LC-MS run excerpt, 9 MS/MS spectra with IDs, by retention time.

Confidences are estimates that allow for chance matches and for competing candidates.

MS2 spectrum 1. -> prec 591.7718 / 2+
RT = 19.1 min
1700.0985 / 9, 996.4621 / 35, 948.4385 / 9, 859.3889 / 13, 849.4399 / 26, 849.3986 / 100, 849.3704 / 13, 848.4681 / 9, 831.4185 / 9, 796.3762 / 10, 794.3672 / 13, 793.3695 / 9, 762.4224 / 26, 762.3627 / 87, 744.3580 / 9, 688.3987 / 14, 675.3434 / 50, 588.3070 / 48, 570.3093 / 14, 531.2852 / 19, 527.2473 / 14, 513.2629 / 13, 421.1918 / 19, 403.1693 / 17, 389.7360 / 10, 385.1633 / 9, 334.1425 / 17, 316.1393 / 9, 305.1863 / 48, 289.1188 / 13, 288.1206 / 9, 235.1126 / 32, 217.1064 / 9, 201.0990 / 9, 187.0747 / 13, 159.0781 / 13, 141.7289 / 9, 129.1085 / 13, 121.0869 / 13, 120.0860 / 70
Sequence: DAFSSSGPETGK [0.99]
Theoretical neutral mass: 1181.5200 Da
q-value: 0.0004
Precursor neutral mass: 1181.529 Da
Fragment annotation: 159.0781 is a2, 187.0747 is b2, 235.1126 is FS internal, 288.1206 is ETG internal, 305.1863 is y3, 316.1393 is b3-H2O, 334.1425 is b3, 403.1693 is b4-H2O, 513.2629 is y5-H2O, 531.2852 is y5, 570.3093 is y6-H2O, 588.3070 is y6, 675.3434 is y7, 744.3580 is y8-H2O, 762.3627 is y8, 831.4185 is y9-H2O, 849.3986 is y9, 996.4621 is y10

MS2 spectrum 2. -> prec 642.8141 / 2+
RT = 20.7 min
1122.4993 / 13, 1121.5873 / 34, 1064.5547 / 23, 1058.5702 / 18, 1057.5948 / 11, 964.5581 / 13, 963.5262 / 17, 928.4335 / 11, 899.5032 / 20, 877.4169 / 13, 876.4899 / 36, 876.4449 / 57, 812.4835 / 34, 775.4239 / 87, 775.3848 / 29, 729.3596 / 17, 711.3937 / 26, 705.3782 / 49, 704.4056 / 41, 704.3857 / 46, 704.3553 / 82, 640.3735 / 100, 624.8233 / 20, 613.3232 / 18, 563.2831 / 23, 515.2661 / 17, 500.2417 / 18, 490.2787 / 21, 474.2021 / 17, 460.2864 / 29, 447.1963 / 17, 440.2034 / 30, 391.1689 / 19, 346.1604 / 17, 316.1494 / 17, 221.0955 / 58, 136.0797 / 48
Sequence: YGTSTAPM[+15.9949]AIEK [0.99]
Theoretical neutral mass: 1283.6068 Da
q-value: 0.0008
Precursor neutral mass: 1283.614 Da
Fragment annotation: 136.0797 is a1, 221.0955 is b2, 391.1689 is b4-H2O, 460.2864 is y4, 640.3735 is y6-CH4SO, 704.3553 is y6, 775.3848 is y7, 876.4449 is y8, 899.5032 is y9-CH4SO, 963.5262 is y9, 1064.5547 is y10, 1121.5873 is y11

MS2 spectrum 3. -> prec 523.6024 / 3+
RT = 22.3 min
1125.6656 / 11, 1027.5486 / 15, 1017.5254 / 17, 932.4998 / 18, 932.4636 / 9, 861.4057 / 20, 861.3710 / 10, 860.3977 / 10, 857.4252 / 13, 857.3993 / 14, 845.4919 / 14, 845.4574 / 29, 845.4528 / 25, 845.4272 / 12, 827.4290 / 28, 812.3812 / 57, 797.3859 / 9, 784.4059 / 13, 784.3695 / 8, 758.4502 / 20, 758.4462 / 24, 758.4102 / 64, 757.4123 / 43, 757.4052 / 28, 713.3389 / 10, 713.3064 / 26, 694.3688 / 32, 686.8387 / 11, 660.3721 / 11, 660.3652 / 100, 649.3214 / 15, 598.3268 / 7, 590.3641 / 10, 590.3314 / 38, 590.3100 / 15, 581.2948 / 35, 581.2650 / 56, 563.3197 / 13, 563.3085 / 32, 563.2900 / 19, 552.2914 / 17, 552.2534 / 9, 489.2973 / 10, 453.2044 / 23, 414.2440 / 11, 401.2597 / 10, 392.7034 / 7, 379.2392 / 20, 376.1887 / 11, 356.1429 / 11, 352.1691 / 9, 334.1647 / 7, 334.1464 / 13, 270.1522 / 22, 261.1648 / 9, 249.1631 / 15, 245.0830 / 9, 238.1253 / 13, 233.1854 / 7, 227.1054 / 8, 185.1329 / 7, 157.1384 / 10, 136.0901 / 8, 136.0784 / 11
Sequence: VPPEEPYPPPGHPR [0.90]
Theoretical neutral mass: 1567.7783 Da
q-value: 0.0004
Source protein: Annexin A7 (B6TNX0)
Precursor neutral mass: 1567.785 Da
Fragment annotation: 136.0784 is imm(Y), 356.1429 is PEE internal, 453.2044 is PPEE internal, 552.2914 is PYPPP internal, 563.3085 is y5, 649.3214 is b6, 660.3652 is y6, 686.8387 is y12++, 713.3064 is PPEEPY internal, 757.4123 is y7, 812.3812 is b7, 1017.5254 is y9

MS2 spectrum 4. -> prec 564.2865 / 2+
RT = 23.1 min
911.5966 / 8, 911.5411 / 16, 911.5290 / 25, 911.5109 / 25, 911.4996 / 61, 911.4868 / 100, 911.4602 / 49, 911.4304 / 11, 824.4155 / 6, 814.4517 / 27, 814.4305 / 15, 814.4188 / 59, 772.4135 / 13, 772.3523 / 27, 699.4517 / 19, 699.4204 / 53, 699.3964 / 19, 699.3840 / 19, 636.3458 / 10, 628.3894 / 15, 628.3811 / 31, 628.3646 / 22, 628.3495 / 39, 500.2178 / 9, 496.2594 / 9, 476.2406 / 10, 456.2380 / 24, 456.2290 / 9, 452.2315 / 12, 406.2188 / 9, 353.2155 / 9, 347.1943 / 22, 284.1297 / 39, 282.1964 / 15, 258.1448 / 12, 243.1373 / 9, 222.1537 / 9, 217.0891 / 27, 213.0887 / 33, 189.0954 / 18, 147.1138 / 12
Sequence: DTPDAPALAEK [0.95]
Theoretical neutral mass: 1126.5506 Da
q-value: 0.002
Precursor neutral mass: 1126.558 Da
Fragment annotation: 147.1138 is y1, 217.0891 is b2, 258.1448 is y2-H2O, 284.1297 is PDA internal, 347.1943 is y3, 353.2155 is APAL internal, 456.2380 is y9++, 500.2178 is b5, 628.3646 is y6, 699.3964 is y7, 814.4305 is y8, 911.4868 is y9

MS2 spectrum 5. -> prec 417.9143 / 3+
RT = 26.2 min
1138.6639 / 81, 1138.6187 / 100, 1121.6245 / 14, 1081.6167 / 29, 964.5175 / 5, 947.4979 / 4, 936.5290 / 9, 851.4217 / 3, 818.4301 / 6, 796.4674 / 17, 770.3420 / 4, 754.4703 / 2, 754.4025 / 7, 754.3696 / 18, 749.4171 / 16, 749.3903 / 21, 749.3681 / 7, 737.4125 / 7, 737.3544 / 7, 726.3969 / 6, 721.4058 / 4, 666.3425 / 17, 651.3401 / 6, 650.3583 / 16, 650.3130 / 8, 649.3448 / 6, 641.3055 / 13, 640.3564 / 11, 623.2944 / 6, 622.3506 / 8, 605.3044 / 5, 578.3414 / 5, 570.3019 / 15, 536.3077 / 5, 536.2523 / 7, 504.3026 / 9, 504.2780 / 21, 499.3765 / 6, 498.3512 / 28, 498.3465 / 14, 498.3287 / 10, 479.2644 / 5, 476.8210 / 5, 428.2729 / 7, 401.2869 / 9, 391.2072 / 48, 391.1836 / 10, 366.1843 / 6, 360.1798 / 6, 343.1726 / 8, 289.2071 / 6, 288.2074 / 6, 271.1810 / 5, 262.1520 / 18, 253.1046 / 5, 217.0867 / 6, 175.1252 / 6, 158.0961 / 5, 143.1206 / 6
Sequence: IGERPSNPLLR [0.99]
Theoretical neutral mass: 1250.7095 Da
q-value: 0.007
Precursor neutral mass: 1250.721 Da
Fragment annotation: 143.1206 is a2, 158.0961 is y1-NH3, 175.1252 is y1, 271.1810 is y2-NH3, 288.2074 is y2, 343.1726 is GER internal, 401.2869 is y3, 498.3465 is y4, 622.3506 is b6-H2O, 623.2944 is b6-NH3, 640.3564 is b6, 726.3969 is a7, 737.3544 is b7-NH3, 754.3696 is b7, 796.4674 is y7, 851.4217 is b8, 936.5290 is a9, 947.4979 is b9-NH3, 964.5175 is b9, 1081.6167 is y9, 1121.6245 is y10-NH3, 1138.6187 is y10

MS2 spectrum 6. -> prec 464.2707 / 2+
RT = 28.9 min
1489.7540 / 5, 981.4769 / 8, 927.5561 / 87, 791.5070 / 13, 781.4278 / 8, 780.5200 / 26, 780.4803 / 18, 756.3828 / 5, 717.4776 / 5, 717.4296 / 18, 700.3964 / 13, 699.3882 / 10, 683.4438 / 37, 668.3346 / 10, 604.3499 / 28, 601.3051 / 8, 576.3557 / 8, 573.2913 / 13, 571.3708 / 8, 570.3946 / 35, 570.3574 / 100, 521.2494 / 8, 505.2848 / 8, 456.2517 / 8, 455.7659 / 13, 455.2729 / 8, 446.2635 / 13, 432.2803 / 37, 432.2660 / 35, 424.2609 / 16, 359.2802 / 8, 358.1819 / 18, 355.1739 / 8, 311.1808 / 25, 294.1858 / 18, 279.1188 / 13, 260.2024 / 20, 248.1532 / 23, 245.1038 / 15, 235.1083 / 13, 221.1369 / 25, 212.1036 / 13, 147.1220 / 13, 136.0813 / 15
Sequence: M[+15.9949]PLPNVIK [0.85]
Theoretical neutral mass: 926.5259 Da
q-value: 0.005
Precursor neutral mass: 926.527 Da
Fragment annotation: 245.1038 is b2, 260.2024 is y2, 294.1858 is b3-CH4SO, 358.1819 is b3, 424.2609 is LPNV internal, 432.2660 is parent-CH4SO++, 455.2729 is parent-H2O++, 455.7659 is parent-NH3++, 570.3574 is y5, 571.3708 is y5 iso1, 604.3499 is b6-CH4SO, 668.3346 is b6, 683.4438 is y6, 717.4296 is b7-CH4SO, 780.4803 is y7, 781.4278 is b7

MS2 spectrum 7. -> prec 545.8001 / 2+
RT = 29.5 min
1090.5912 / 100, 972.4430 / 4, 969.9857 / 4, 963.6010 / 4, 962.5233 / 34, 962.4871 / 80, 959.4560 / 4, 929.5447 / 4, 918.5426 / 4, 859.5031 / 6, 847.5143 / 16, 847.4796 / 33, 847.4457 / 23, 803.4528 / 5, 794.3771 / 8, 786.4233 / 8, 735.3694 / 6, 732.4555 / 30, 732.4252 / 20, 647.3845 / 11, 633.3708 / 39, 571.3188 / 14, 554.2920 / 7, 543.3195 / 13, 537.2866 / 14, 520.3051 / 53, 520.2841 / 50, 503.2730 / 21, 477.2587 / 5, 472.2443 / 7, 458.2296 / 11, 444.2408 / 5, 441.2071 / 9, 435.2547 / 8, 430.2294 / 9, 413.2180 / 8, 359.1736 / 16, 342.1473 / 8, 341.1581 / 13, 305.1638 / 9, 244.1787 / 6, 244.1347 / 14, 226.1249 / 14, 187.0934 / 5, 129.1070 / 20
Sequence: KDDVIPTFR [0.99]
Theoretical neutral mass: 1089.5819 Da
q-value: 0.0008
Precursor neutral mass: 1089.586 Da
Fragment annotation: 226.1249 is b2-H2O, 244.1347 is b2, 305.1638 is y2-NH3, 341.1581 is b3-H2O, 430.2294 is a4, 441.2071 is b4-NH3, 458.2296 is b4, 503.2730 is y4-NH3, 520.2841 is y4, 537.2866 is parent-NH3++, 543.3195 is a5, 554.2920 is b5-NH3, 571.3188 is b5, 633.3708 is y5, 732.4252 is y6, 847.4796 is y7, 962.4871 is y8, 1090.5912 is parent

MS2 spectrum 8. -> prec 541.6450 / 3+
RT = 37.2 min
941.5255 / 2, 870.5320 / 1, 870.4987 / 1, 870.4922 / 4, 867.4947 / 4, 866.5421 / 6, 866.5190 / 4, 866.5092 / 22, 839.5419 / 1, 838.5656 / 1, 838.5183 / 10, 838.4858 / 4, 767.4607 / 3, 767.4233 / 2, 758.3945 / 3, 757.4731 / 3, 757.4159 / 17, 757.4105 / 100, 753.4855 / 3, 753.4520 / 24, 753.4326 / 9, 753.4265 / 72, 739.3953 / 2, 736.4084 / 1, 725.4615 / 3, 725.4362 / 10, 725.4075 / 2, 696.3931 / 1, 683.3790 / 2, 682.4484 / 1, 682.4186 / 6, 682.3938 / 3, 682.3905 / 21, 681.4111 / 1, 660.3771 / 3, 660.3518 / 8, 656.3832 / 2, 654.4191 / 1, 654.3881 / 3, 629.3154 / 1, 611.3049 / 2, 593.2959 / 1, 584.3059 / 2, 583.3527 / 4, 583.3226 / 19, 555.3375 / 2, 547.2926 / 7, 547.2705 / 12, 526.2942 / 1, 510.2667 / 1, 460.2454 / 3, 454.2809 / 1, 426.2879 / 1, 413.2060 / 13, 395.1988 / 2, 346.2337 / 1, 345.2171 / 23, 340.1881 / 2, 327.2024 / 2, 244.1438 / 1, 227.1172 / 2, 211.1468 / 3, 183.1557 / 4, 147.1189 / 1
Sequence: SRPLEVALPISDPTK [0.99]
Theoretical neutral mass: 1621.9039 Da
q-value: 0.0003
Precursor neutral mass: 1621.913 Da
Fragment annotation: 211.1468 is PL internal, 227.1172 is b2-NH3, 244.1438 is b2, 327.2024 is y3-H2O, 340.1881 is PLE internal, 345.2171 is y3, 413.2060 is PISD internal, 426.2879 is a4, 454.2809 is b4, 460.2454 is y4, 547.2705 is y5, 583.3226 is b5, 611.3049 is PISDPT internal, 654.3881 is a6, 660.3518 is y6, 682.3905 is b6, 725.4362 is a7, 736.4084 is b7-NH3, 739.3953 is y7-H2O, 753.4265 is b7, 757.4105 is y7, 838.5183 is a8, 866.5092 is b8, 870.4922 is y8, 941.5255 is y9

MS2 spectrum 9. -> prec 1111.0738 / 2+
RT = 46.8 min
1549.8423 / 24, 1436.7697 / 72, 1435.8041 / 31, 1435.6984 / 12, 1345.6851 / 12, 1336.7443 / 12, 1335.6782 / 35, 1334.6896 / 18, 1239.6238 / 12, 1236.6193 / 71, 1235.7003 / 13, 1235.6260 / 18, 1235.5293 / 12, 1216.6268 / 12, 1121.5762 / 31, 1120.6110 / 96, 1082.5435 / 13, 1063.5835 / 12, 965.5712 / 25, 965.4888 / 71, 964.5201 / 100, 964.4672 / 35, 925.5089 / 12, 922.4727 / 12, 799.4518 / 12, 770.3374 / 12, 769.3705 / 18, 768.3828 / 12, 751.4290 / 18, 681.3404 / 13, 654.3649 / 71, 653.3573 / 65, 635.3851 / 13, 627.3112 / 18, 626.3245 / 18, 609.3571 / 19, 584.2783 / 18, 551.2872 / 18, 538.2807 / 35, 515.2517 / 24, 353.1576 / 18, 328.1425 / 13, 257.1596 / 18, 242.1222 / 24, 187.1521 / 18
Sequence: AGGVETGTLTVDGVPVDTYLTR [0.90]
Theoretical neutral mass: 2220.1274 Da
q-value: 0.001
Source protein: V-type proton ATPase subunit C (LOC100273246, B4FSJ1)
Precursor neutral mass: 2220.133 Da
Fragment annotation: 515.2517 is b6, 653.3573 is y5, 768.3828 is y6, 964.5201 is y8, 1063.5835 is y9, 1120.6110 is y10, 1235.6260 is y11, 1239.6238 is b14-H2O, 1334.6896 is y12, 1435.6984 is y13

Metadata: Species listed for the study: Arabidopsis thaliana and Zea mays. Digestion: trypsin. MS instrument: TripleTOF 5600.